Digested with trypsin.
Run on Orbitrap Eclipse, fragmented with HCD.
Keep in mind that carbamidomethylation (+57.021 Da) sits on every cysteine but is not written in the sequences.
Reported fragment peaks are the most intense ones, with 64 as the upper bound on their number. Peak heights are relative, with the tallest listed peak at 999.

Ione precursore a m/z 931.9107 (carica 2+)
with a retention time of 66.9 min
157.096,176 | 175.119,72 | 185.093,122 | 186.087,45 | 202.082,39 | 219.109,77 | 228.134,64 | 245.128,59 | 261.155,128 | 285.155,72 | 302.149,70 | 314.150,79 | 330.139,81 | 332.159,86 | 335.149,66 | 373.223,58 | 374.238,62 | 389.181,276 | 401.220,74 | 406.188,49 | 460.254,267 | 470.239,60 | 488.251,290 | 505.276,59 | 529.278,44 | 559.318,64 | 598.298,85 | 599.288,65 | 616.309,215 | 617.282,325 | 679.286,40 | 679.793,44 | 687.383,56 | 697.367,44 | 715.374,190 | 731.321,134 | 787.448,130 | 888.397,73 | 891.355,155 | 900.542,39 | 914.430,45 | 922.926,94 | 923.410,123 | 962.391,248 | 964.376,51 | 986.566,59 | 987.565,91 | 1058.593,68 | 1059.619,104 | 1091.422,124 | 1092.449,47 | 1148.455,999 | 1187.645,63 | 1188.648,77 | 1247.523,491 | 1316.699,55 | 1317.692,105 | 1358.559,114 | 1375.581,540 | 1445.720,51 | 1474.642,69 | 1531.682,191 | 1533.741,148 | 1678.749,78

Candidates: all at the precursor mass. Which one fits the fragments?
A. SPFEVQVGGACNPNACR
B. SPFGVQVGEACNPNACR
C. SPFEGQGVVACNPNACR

B. Matched b and y ion counts: 12 for A, 21 for B and 12 for C.

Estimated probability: 99%
Peak assignments: 157.096 -> a2 | 175.119 -> y1 | 185.093 -> b2 | 186.087 -> int. NA | 228.134 -> int. VQ | 245.128 -> int. PF | 285.155 -> int. GVQ | 302.149 -> int. PFG | 314.150 -> b3-H2O | 332.159 -> b3 | 335.149 -> y2 | 389.181 -> b4 | 401.220 -> int. PFGV | 406.188 -> y3 | 460.254 -> a5 | 470.239 -> b5-H2O | 488.251 -> b5 | 529.278 -> int. PFGVQ | 598.298 -> b6-H2O | 599.288 -> b6-NH3 | 616.309 -> b6 | 617.282 -> y5 | 679.286 -> y12-H2O^2+ | 679.793 -> y12-H2O^2+ iso1 | 687.383 -> a7 | 697.367 -> b7-H2O | 715.374 -> b7 | 731.321 -> y6 | 888.397 -> y16^2+ | 891.355 -> y7 | 923.410 -> p-NH3^2+ | 962.391 -> y8 | 1091.422 -> y9 | 1148.455 -> y10 | 1247.523 -> y11 | 1358.559 -> y12-NH3 | 1375.581 -> y12 | 1474.642 -> y13 | 1531.682 -> y14 | 1678.749 -> y15